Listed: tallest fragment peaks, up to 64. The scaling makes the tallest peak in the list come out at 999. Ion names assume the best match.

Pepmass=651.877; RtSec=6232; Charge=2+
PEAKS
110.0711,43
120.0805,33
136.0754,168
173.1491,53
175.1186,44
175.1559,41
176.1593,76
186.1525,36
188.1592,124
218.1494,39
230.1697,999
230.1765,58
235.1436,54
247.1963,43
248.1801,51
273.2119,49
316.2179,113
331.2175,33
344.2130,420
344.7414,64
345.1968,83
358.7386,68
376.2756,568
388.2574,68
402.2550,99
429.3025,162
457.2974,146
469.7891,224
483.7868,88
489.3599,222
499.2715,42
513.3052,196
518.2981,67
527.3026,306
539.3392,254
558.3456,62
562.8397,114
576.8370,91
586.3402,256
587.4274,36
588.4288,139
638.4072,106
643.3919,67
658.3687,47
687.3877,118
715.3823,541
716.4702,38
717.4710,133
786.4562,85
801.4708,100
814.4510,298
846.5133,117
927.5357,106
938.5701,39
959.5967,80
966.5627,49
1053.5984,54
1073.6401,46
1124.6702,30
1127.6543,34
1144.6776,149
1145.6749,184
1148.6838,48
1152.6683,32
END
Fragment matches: 376.2756 -> y1 +K[TMT6plex] | 331.2175 -> b1 +[TMT6plex]-T | 120.0805 -> Imm-F | 230.1697 -> intact tag
Plausible peptides:
* [TMT6plex]-TSFSFQK[TMT6plex]	uncertain
Observed mass: 1301.739 Da
Further peaks fit a co-eluting peptide: [TMT6plex]-NIEEVIK[TMT6plex] (2+, m/z 651.91): 457.2974 -> b2 | 489.3599 -> y2 | 586.3402 -> b3 | 588.4288 -> y3 | 715.3823 -> b4 | 717.4710 -> y4 | 814.4510 -> b5 | 846.5133 -> y5 | 927.5357 -> b6 | 959.5967 -> y6

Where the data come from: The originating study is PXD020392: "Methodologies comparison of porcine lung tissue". Taxonomy: Sus scrofa domesticus. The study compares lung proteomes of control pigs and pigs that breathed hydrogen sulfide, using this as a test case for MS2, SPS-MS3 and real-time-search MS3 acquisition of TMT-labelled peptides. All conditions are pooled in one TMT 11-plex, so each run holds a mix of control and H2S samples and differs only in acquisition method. Lung proteins extracted by boiling in SDS/NP-40 lysis buffer, BCA and in-gel quantitation, TMT 11-plex labelling, peptide fractionation, Orbitrap LC-MS with MS2, SPS-MS3 or RTS-MS3 acquisition. Sample conditions: material: lung tissue; tmt mix: control and hydrogen sulfide inhalation lung samples; fraction: fraction 4. Digestion: trypsin. Fragmentation: HCD; instrument: Orbitrap Fusion Lumos.